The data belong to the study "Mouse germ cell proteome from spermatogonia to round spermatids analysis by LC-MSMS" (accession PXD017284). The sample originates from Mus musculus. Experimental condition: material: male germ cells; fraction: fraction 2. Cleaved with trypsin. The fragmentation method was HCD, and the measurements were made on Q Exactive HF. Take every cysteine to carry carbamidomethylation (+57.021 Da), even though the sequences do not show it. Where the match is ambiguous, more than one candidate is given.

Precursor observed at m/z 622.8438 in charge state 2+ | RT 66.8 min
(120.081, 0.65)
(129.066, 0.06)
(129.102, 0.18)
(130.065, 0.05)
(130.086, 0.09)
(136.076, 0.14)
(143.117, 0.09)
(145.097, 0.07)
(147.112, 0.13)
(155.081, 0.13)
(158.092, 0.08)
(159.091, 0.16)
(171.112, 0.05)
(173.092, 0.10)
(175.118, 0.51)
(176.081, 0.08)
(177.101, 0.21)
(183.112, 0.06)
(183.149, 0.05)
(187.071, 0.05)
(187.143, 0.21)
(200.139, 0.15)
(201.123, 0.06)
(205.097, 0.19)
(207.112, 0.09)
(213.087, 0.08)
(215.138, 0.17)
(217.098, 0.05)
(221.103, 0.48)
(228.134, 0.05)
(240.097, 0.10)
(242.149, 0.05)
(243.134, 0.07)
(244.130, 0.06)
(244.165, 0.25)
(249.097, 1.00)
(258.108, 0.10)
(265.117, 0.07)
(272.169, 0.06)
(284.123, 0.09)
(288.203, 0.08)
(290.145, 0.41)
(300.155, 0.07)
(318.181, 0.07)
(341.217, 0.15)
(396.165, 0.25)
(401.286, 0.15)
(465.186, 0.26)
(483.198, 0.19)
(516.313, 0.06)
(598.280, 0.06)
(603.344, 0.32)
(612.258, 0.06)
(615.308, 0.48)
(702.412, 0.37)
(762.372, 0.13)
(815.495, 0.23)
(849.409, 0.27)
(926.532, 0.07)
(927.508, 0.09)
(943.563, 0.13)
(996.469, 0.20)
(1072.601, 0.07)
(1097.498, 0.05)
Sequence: ATEQLVSDILR (firm, 99%)
Mods: none
Chemical formula: C53H93N15O19
Error: -3.3 ppm
Share of listed intensity explained: 24%
Bond coverage: 9 of 10
Protein: YEATS domain-containing protein 2 (Yeats2, Q3TUF7)
Residues: 1348-1358
Species: Mus musculus
Precursor neutral mass: 1243.673 Da
Residues the ladder does not order: A1-T2
Peak identities:
(120.081, 0.65) unknown
(129.066, 0.06) unknown
(129.102, 0.18) unknown
(130.065, 0.05) unknown
(130.086, 0.09) unknown
(136.076, 0.14) unknown
(143.117, 0.09) unknown
(145.097, 0.07) a2+
(147.112, 0.13) unknown
(155.081, 0.13) b2-H2O+
(158.092, 0.08) y1-NH3+
(159.091, 0.16) unknown
(171.112, 0.05) unknown
(173.092, 0.10) b2+
(175.118, 0.51) y1+
(176.081, 0.08) unknown
(177.101, 0.21) unknown
(183.112, 0.06) unknown
(183.149, 0.05) unknown
(187.071, 0.05) unknown
(187.143, 0.21) unknown
(200.139, 0.15) unknown
(201.123, 0.06) unknown
(205.097, 0.19) unknown
(207.112, 0.09) unknown
(213.087, 0.08) unknown
(215.138, 0.17) unknown
(217.098, 0.05) unknown
(221.103, 0.48) unknown
(228.134, 0.05) unknown
(240.097, 0.10) unknown
(242.149, 0.05) unknown
(243.134, 0.07) unknown
(244.130, 0.06) unknown
(244.165, 0.25) unknown
(249.097, 1.00) unknown
(258.108, 0.10) unknown
(265.117, 0.07) unknown
(272.169, 0.06) unknown
(284.123, 0.09) b3-H2O+
(288.203, 0.08) y2+
(290.145, 0.41) unknown
(300.155, 0.07) unknown
(318.181, 0.07) unknown
(341.217, 0.15) internal QLV
(396.165, 0.25) unknown
(401.286, 0.15) y3+
(465.186, 0.26) unknown
(483.198, 0.19) unknown
(516.313, 0.06) y4+
(598.280, 0.06) unknown
(603.344, 0.32) y5+
(612.258, 0.06) unknown
(615.308, 0.48) unknown
(702.412, 0.37) y6+
(762.372, 0.13) unknown
(815.495, 0.23) y7+
(849.409, 0.27) unknown
(926.532, 0.07) y8-NH3+
(927.508, 0.09) unknown
(943.563, 0.13) y8+
(996.469, 0.20) unknown
(1072.601, 0.07) y9+
(1097.498, 0.05) unknown